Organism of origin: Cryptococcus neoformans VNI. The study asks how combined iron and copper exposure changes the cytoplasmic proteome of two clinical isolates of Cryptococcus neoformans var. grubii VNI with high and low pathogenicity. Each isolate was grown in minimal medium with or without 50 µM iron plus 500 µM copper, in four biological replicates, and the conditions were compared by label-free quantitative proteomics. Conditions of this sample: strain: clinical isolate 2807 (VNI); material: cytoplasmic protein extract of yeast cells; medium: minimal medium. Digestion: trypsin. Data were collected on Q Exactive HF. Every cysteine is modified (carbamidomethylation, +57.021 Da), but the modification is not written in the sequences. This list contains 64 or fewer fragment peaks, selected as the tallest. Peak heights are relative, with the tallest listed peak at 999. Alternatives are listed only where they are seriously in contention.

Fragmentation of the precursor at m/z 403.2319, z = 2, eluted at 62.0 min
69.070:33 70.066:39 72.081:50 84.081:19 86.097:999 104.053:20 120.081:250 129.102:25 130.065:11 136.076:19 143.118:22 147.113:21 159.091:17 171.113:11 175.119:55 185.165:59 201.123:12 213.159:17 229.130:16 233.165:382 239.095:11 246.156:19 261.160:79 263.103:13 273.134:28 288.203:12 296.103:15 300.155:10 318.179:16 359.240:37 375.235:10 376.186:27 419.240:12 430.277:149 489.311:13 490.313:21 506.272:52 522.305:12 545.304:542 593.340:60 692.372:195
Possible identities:
1. IFDALAR (prob. 0.99)
Mods: none
Intensity explained: 81%
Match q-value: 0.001
From protein: Alpha-1,3-mannosyltransferase (CNAG_00721, J9VHJ1)
Location: 213-219
Observed mass: 804.449 Da
Order not shown by the fragments: none
Peak assignments: 86.097: immonium L/I | 120.081: immonium F | 175.119: y1 | 229.130: y2-NH3 | 233.165: a2 | 246.156: y2 | 261.160: b2 | 263.103: FD internal | 300.155: DAL internal | 359.240: y3 | 376.186: b3 | 430.277: y4 | 545.304: y5 | 692.372: y6